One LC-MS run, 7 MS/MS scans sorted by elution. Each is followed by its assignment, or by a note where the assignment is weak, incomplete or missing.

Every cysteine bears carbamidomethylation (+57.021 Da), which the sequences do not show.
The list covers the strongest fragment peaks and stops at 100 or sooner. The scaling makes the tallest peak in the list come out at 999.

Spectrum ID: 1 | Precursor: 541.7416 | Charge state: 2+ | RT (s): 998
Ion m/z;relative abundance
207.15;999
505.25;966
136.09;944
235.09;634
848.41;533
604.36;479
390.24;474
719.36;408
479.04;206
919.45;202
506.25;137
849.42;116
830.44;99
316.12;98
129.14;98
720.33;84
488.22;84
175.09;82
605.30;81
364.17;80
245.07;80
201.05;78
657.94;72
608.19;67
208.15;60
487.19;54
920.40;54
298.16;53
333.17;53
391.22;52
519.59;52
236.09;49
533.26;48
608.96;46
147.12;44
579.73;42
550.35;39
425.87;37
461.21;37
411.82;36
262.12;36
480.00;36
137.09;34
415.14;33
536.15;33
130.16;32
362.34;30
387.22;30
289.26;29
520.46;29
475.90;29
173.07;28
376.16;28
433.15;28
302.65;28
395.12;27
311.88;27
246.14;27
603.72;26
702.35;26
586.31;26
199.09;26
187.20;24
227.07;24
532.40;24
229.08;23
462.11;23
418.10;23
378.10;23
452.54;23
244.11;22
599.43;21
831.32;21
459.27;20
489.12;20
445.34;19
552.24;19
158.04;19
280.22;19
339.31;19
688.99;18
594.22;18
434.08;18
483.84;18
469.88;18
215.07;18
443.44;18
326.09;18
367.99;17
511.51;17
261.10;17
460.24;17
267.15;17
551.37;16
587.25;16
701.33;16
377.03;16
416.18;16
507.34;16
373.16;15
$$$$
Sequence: YAEDVN[+0.9840]GSAR [confident, 98%]
Backbone bonds with an ion: 9 of 9 | From protein: Phosphoribosylformylglycinamidine synthase subunit PurQ (purQ, A0A7Y7QV84) | Residues whose order the peaks leave open: none
Matched peaks: 175.09 is y(1) | 246.14 is y(2) | 333.17 is y(3) | 390.24 is y(4) | 505.25 is y(5) | 604.36 is y(6) | 719.36 is y(7) | 848.41 is y(8) | 919.45 is y(9) | 235.09 is b(2) | 364.17 is b(3) | 479.04 is b(4) | 316.12 is y(3)-NH3 | 487.19 is y(5)-H2O | 488.22 is y(5)-NH3 | 586.31 is y(6)-H2O | 702.35 is y(7)-NH3 | 830.44 is y(8)-H2O | 461.21 is b(4)-H2O | 207.15 is a(2) | 391.22 is y(4) M+1 | 480.00 is b(4) M+1 | 489.12 is y(5)-NH3 M+1 | 506.25 is y(5) M+1 | 605.30 is y(6) M+1 | 720.33 is y(7) M+1 | 849.42 is y(8) M+1 | 920.40 is y(9) M+1

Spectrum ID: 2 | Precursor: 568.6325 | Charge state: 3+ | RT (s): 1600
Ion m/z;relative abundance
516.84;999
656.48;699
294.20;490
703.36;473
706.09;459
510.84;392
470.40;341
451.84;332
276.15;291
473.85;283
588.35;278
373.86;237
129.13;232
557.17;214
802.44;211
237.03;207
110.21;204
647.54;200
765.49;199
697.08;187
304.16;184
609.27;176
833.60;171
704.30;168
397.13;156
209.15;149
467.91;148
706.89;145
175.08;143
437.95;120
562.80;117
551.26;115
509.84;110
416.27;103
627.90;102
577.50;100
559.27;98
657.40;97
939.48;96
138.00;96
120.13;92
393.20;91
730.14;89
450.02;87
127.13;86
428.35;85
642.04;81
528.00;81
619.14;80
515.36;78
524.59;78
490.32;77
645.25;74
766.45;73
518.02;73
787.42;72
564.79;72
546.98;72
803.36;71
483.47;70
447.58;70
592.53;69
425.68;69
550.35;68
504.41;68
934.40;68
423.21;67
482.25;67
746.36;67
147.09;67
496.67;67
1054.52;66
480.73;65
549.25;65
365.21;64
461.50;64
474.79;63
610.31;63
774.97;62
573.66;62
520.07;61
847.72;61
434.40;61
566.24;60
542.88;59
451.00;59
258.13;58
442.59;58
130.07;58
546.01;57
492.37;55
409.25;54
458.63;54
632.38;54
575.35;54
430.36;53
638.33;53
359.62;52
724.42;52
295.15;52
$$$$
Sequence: GVHVGTVDHVDGDRIK [confident, 99%]
Backbone bonds with an ion: 12 of 15 | From protein: DUF2171 domain-containing protein (N4G62_02225, A0ABU5LLP1) | Residues whose order the peaks leave open: G1-V2, G12-D13, R14-I15
Matched peaks: 147.09 is y(1) | 416.27 is y(3) | 588.35 is y(5) | 703.36 is y(6) | 802.44 is y(7) | 939.48 is y(8) | 470.40 is y(8)²⁺ | 1054.52 is y(9) | 528.00 is y(9)²⁺ | 577.50 is y(10)²⁺ | 627.90 is y(11)²⁺ | 656.48 is y(12)²⁺ | 437.95 is y(12)³⁺ | 706.09 is y(13)²⁺ | 516.84 is y(14)³⁺ | 294.20 is b(3) | 393.20 is b(4) | 551.26 is b(6) | 451.84 is b(9)²⁺ | 559.27 is b(11)²⁺ | 632.38 is b(7)-H2O | 129.13 is a(2) or y(1)-H2O | 276.15 is b(3)-H2O or b(6)²⁺ | 765.49 is b(8) or y(14)-H2O²⁺ | 562.80 is parent-H2O³⁺ | 110.21 is Imm-H | 704.30 is y(6) M+1 | 803.36 is y(7) M+1

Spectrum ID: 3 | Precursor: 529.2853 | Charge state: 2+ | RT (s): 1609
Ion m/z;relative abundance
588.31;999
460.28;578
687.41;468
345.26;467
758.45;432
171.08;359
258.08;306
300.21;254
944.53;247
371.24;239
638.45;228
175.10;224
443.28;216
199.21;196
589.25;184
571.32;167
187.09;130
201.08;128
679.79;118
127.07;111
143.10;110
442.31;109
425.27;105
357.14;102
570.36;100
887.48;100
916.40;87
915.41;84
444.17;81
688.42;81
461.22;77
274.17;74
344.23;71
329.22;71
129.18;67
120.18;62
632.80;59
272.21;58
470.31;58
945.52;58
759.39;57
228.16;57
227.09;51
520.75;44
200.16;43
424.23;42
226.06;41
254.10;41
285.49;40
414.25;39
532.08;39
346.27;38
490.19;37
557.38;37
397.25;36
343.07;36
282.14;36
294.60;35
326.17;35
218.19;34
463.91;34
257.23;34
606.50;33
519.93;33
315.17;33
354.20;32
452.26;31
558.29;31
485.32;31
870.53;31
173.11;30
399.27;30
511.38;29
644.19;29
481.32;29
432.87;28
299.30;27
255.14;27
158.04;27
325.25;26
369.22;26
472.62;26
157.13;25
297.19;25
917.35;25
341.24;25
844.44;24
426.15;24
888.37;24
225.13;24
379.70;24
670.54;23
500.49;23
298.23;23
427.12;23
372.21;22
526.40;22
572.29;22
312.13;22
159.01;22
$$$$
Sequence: LGEAVQN[+0.9840]AVR [confident, 98%]
Backbone bonds with an ion: 9 of 9 | Residues whose order the peaks leave open: none
Matched peaks: 175.10 is y(1) | 274.17 is y(2) | 345.26 is y(3) | 460.28 is y(4) | 588.31 is y(5) | 687.41 is y(6) | 758.45 is y(7) | 887.48 is y(8) | 944.53 is y(9) | 171.08 is b(2) | 300.21 is b(3) | 371.24 is b(4) | 470.31 is b(5) | 157.13 is y(1)-H2O | 257.23 is y(2)-NH3 | 443.28 is y(4)-NH3 | 571.32 is y(5)-NH3 | 282.14 is b(3)-H2O | 452.26 is b(5)-H2O | 143.10 is a(2) | 272.21 is a(3) | 442.31 is y(4)-H2O or a(5) | 570.36 is a(6) or y(5)-H2O | 372.21 is b(4) M+1 | 444.17 is y(4)-NH3 M+1 | 461.22 is y(4) M+1 | 572.29 is y(5)-NH3 M+1 | 589.25 is y(5) M+1 | 688.42 is y(6) M+1 | 759.39 is y(7) M+1 | 888.37 is y(8) M+1 | 945.52 is y(9) M+1

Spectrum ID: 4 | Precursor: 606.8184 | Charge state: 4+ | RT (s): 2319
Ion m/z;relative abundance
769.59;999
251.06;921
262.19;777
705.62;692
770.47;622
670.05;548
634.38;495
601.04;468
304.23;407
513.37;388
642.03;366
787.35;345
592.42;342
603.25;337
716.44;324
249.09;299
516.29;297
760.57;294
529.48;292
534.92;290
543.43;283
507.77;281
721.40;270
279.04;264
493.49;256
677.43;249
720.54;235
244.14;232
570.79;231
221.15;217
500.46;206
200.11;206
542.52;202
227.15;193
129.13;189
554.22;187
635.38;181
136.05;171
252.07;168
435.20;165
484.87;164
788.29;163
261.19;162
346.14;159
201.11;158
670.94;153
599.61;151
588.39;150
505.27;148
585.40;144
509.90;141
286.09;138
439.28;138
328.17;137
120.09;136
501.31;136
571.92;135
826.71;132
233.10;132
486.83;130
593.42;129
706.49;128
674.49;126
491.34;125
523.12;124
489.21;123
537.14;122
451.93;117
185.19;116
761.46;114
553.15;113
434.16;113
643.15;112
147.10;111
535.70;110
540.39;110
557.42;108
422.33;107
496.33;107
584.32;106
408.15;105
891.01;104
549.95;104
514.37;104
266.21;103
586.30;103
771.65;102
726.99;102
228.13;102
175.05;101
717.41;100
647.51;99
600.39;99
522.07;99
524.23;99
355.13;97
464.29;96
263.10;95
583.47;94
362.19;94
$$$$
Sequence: NLQNSSGADPSAVN[+0.9840]GKQIIREPK [fairly confident, 90%]
Backbone bonds with an ion: 8 of 22 | From protein: TonB-dependent receptor (N4G62_00140, A0ABU5LKH5) | Residues whose order the peaks leave open: N1-S5, G7-D9, P10-S11, N14-E21
Matched peaks: 147.10 is y(1) | 244.14 is y(2) | 592.42 is y(10)²⁺ | 642.03 is y(11)²⁺ | 677.43 is y(12)²⁺ | 769.59 is y(14)²⁺ | 513.37 is y(14)³⁺ | 891.01 is y(17)²⁺ | 557.42 is b(5) | 670.05 is b(14)-H2O²⁺ | 200.11 is a(2) | 328.17 is a(3)

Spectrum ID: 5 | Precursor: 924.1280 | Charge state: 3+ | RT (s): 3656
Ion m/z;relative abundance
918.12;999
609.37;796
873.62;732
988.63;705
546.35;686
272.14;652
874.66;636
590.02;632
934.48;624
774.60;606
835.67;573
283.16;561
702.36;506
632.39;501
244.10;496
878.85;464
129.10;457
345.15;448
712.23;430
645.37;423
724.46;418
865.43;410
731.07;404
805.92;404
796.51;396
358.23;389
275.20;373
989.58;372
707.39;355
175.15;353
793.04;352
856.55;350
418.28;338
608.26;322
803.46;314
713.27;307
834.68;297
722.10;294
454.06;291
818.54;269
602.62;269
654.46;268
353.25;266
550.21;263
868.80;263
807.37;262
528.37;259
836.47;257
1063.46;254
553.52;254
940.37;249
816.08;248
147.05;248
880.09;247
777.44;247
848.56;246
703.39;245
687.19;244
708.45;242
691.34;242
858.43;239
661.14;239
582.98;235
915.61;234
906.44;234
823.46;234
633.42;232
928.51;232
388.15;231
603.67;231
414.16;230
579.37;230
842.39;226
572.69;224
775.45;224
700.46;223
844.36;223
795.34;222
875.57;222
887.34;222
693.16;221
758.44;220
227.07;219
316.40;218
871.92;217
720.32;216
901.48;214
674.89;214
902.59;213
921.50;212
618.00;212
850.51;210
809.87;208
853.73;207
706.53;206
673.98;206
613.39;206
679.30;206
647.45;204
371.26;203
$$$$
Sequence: LLEHDVQVEDMGGETQDVEVSALKK selected as M+1 [confident, 99%]
Backbone bonds with an ion: 15 of 24 | Residues whose order the peaks leave open: L1-D5, E9-D10, E14-Q16, S21-L23
Matched peaks: 147.05 is y(1) | 275.20 is y(2) | 546.35 is y(5) | 645.37 is y(6) | 774.60 is y(7) | 873.62 is y(8) | 988.63 is y(9) | 673.98 is y(12)²⁺ | 702.36 is y(13)²⁺ | 731.07 is y(14)²⁺ | 796.51 is y(15)²⁺ | 608.26 is b(5) | 707.39 is b(6) | 835.67 is b(7) | 418.28 is b(7)²⁺ | 934.48 is b(8) | 590.02 is b(10)²⁺ | 712.23 is b(13)²⁺ | 129.10 is y(1)-H2O | 528.37 is y(5)-H2O | 818.54 is b(15)-H2O²⁺ or b(7)-NH3 | 1063.46 is b(9) or b(19)²⁺ | 918.12 is parent-H2O³⁺ | 775.45 is y(7) M+1 | 836.47 is b(7) M+1 | 989.58 is y(9) M+1

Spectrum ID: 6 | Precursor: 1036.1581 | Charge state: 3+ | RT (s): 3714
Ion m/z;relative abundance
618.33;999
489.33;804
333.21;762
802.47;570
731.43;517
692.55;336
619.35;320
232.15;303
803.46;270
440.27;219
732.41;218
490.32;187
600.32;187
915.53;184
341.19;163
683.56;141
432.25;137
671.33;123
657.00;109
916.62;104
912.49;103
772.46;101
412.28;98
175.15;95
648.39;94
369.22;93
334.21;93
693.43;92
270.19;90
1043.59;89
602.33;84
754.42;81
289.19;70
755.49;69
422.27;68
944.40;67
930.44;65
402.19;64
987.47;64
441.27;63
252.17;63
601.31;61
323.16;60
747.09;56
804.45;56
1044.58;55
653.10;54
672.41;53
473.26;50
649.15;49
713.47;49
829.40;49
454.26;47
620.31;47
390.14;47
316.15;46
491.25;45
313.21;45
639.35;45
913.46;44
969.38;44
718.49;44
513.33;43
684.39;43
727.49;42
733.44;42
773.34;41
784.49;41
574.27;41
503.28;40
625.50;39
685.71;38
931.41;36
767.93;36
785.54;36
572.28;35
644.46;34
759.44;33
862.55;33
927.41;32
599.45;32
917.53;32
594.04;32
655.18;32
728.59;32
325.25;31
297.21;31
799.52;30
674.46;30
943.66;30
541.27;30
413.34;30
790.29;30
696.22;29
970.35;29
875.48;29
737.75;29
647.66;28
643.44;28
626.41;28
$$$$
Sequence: APTAVCATGTGPNNAGGTSTTCQQAIEGVTGR selected as M+1 [fairly confident, 85%]
Backbone bonds with an ion: 18 of 31 | Residues whose order the peaks leave open: A1-T3, T10-G11, P12-N14, G16-Q24
Matched peaks: 175.15 is y(1) | 232.15 is y(2) | 333.21 is y(3) | 432.25 is y(4) | 489.33 is y(5) | 618.33 is y(6) | 731.43 is y(7) | 802.47 is y(8) | 270.19 is b(3) | 341.19 is b(4) | 440.27 is b(5) | 600.32 is b(6) | 671.33 is b(7) | 772.46 is b(8) | 829.40 is b(9) | 987.47 is b(11) | 657.00 is b(14)²⁺ | 692.55 is b(15)²⁺ | 316.15 is y(3)-NH3 | 784.49 is y(8)-H2O | 252.17 is b(3)-H2O | 323.16 is b(4)-H2O | 422.27 is b(5)-H2O | 412.28 is a(5) | 754.42 is b(8)-H2O or y(14)²⁺ | 912.49 is b(10)-H2O or y(9)-H2O | 441.27 is b(5) M+1 | 490.32 is y(5) M+1 | 619.35 is y(6) M+1 | 672.41 is b(7) M+1 | 732.41 is y(7) M+1 | 773.34 is b(8) M+1 | 803.46 is y(8) M+1

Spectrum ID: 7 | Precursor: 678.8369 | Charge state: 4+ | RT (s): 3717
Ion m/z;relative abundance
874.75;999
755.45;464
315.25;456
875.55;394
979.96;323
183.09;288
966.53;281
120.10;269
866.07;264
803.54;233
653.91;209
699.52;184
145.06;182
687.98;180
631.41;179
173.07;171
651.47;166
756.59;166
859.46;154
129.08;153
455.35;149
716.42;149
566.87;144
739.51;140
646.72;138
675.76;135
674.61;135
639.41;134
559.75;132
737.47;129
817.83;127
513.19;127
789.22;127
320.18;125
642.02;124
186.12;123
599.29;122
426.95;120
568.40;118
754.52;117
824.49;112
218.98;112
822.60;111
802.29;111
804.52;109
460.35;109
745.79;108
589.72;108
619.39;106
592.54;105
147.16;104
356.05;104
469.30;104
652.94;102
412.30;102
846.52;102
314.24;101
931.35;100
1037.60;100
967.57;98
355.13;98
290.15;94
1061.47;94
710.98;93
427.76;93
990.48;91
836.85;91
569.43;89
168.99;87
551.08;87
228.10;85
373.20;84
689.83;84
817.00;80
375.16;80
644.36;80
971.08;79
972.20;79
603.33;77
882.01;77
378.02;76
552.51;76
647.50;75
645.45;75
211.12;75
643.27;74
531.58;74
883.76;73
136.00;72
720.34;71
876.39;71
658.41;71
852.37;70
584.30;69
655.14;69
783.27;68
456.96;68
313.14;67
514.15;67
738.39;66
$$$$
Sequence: GKGVLN[+0.9840]GQPINGSDIEAAMGSERDPAK [doubtful, 30%]; else GKGVLNGQPIN[+0.9840]GSDIEAAMGSERDPAK [doubtful, 20%]; else GKGVLNGQ[+0.9840]PINGSDIEAAMGSERDPAK [doubtful, 5%]
Too few site-determining ions to place the modification firmly.
Matched peaks for the leading candidate: 147.16 is y(1) | 315.25 is y(3) | 802.29 is y(7) | 859.46 is y(8) | 990.48 is y(9) | 1061.47 is y(10) | 687.98 is y(13)²⁺ | 789.22 is y(15)²⁺ | 874.75 is y(17)²⁺ | 979.96 is y(19)²⁺ | 186.12 is b(2) | 455.35 is b(5) | 755.45 is b(8) | 852.37 is b(9) | 426.95 is b(9)²⁺ | 412.30 is y(4)-H2O | 568.40 is y(5)-H2O | 737.47 is b(8)-H2O | 603.33 is b(13)-H2O²⁺ | 314.24 is b(7)²⁺ or a(4) | 674.61 is parent-H2O⁴⁺ | 756.59 is b(8) M+1

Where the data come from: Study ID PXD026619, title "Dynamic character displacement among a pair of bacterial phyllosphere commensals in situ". Organisms in this study: Rhizobium sp. Leaf68 and Sphingomonas sp. Leaf257. Two leaf commensal bacteria, Sphingomonas Leaf257 and Rhizobium Leaf68, were recovered from Arabidopsis phyllosphere after mono- or co-colonization and their proteomes compared. Growth on agar served as a reference to in planta conditions. The aim was to test whether co-occurrence shifts proteome allocation. Cleaved with trypsin. Acquired on Orbitrap Fusion with HCD. Low-resolution MS/MS; allow 0.5 m/z on fragment masses.